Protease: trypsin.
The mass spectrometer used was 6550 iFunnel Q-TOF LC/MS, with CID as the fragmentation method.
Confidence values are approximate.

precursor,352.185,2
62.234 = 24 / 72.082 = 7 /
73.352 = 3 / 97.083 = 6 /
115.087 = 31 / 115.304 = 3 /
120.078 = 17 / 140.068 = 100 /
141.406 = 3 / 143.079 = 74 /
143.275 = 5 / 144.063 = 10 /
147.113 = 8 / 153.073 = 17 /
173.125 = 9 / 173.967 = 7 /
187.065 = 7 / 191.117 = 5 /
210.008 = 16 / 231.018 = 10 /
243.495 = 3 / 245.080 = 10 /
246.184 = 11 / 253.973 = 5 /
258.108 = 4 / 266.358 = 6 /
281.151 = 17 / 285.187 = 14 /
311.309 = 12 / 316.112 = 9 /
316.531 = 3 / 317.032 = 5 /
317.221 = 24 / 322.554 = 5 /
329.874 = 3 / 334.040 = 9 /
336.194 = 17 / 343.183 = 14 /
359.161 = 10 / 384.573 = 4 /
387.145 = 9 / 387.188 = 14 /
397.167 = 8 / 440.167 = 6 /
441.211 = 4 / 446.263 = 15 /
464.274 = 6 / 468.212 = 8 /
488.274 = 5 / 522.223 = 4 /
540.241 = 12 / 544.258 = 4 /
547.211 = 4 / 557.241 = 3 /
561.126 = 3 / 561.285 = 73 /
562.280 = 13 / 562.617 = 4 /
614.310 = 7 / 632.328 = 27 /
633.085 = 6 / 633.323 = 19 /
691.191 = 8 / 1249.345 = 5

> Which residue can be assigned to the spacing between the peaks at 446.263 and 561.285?
The distance between the peaks is 115.022, which fits the residue mass of aspartate (D), 115.027.

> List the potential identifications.
AADEAVK
Certainty: very strong

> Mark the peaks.
143.079	b2
561.285	y5
115.087	a2
632.328	y6
317.221	y3
281.151	y5++
446.263	y4
343.183	precursor-H2O++
246.184	y2
387.145	b4
147.113	y1
72.082	imm. V
614.310	y6-H2O
258.108	b3
544.258	y5-NH3

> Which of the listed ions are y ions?
y1, y2, y3, y4, y5 and y6.

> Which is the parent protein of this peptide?
2,3-bisphosphoglycerate-independent phosphoglycerate mutase (L484_022764, W9SCE4, Morus notabilis), residues 447 to 453.